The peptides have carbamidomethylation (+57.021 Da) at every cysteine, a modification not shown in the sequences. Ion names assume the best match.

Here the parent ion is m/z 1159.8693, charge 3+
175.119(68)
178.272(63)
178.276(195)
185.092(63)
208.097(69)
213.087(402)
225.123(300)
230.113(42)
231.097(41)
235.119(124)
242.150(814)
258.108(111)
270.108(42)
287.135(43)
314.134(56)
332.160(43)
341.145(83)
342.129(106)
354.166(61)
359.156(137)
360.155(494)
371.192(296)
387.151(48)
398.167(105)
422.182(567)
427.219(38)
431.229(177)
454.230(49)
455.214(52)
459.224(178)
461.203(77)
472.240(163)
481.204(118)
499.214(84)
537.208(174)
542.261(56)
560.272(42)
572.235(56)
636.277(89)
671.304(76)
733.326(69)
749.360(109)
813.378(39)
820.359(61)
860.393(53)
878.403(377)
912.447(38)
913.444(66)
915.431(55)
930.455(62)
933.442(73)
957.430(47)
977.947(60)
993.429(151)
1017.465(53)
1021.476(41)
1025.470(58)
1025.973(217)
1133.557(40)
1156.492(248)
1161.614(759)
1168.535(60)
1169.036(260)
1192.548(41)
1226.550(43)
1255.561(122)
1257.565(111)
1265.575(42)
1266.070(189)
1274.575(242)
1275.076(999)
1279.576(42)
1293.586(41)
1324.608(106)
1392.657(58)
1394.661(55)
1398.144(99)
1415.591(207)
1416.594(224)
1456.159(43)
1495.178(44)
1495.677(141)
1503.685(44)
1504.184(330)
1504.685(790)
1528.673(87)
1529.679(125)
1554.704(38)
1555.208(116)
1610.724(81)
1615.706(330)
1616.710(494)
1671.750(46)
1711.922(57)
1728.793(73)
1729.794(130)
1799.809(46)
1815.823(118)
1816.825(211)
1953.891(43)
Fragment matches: b2 (242.150); y3 (422.182); y13 M+1 (1616.710); PDF internal (360.155); y7 (878.403); y13 (1615.706); b2-NH3 (225.123); b3 (371.192); y9 (1156.492); y22++ (1274.575); y11 M+1 (1416.594); y15 M+1 (1816.825); y11 (1415.591); y22-NH3++ (1266.070); PDFV internal (459.224); y4 (537.208); b4 (472.240); y8 (993.429); y26-NH3++ M+1 (1495.677); QET internal (359.156); y14 M+1 (1729.794); y12 M+1 (1529.679); y10 (1255.561); y15 (1815.823); y6 (749.360); PDGQ internal (398.167); y5 (636.277); y12 (1528.673); PDGQT internal (499.214); QET-H2O internal (341.145); TPDF internal (461.203); PDFVPD internal (671.304); y14 (1728.793); y1 (175.119); b8 (930.455); b3-NH3 (354.166); y20++ (1168.535); y17++ (1025.470); TPD internal (314.134); y7-H2O (860.393); b4-NH3 (455.214); b4-H2O (454.230); y26-NH3++ (1495.178); y26++ (1503.685); GQT internal (287.135); PDG internal (270.108); y22-H2O++ (1265.575); b7-H2O (813.378); b8-H2O (912.447)
Best match: LQETPDFVPDGQTPHSISLCVYDELVDSCR
Confidence in the match: very high, 99%
Modifications: only the fixed ones
Formula: C149H229N39O53S2
Explained intensity: 54%
Backbone bonds with an ion: 20 of 29
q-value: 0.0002
Protein's organism: Saccharomyces cerevisiae
Order not shown by the fragments: L1-Q2, P5-V8, P9-D10, G11-T13, P14-H15, S28-C29

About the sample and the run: Species sampled: Saccharomyces cerevisiae. BS3-crosslinked complex, glycerol gradient purified, acetone precipitated, reduced, alkylated, LysC/trypsin digested, C18 StageTip desalted, Superdex 30 SEC fractionated; nanoLC-MS/MS on Orbitrap Fusion Lumos. Sample details: run type: fraction series; material: purified MCM2-7 double hexamer-Sld3/Sld7 protein complex; treatment: BS3 crosslinking; dose: 5 mM BS3; extract: tryptic peptides, size exclusion enriched crosslinked peptides; fraction: SEC fraction 10. Protein cleavage by trypsin. These spectra were measured on Orbitrap Fusion Lumos.